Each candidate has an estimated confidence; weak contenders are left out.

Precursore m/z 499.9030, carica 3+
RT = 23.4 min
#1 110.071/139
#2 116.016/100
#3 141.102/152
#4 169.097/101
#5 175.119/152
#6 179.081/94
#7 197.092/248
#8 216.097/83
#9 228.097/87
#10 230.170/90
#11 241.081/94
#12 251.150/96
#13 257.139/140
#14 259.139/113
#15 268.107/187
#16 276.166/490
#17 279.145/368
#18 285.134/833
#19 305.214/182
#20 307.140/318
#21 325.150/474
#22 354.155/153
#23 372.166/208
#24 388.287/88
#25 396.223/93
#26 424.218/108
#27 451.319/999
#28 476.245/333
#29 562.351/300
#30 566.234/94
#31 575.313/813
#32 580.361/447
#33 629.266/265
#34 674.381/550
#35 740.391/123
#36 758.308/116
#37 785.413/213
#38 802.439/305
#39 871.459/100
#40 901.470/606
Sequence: FHSQEEC(cam)EK(tmtpro)
Estimated confidence: 0.99
Backbone bonds with an ion: 6 of 8
From protein: Collagen alpha-3(VI) chain (Col6a3, E9PWQ3)
Protein's organism: Mus musculus
Measured neutral mass: 1496.687 Da
Residues the ladder does not order: F1-H2, Q4-E5
Fragment annotation: 451.319 is y1, 580.361 is y2, 740.391 is y3, 285.134 is b2, 372.166 is b3, 629.266 is b5, 758.308 is b6, 562.351 is y2-H2O, 354.155 is b3-H2O, 257.139 is a2, 110.071 is H immonium, 305.214 is intact tag

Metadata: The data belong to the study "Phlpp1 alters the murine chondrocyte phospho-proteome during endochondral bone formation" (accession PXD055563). Source organism: Mus musculus. Digestion enzyme: trypsin. Analysis was carried out on Orbitrap Fusion Lumos.